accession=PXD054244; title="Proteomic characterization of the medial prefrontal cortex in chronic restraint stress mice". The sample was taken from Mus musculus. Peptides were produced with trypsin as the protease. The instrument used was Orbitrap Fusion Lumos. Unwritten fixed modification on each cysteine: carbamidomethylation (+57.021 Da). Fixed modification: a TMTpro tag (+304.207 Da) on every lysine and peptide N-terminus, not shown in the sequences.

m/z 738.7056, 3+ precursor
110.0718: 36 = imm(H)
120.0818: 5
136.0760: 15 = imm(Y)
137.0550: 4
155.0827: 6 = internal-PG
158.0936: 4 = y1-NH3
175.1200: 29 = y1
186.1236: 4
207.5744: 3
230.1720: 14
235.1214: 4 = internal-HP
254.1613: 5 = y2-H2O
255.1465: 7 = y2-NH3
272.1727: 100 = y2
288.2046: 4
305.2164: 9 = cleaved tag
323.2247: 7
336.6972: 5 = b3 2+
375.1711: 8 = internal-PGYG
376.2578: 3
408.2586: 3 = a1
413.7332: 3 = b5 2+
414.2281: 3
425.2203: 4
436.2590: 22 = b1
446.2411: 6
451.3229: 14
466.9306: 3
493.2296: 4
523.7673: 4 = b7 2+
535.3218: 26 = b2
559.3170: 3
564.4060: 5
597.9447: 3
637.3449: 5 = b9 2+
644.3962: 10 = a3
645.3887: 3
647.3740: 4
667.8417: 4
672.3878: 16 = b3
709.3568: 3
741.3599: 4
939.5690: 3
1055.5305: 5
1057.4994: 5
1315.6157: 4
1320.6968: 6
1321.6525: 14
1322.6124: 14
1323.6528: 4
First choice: MVHPGYGVQYDYLDPR (almost certain, 99%)
Mods: only the fixed ones
Calculated mass: 2213.0900 Da
Precursor error: +2.2 ppm
Cleavages seen: 8 of 15
Taxon: Mus musculus
Observed mass: 2213.095 Da
Order taken from the database: P4-G5, Y6-G7, V8-Q9, Y10-D14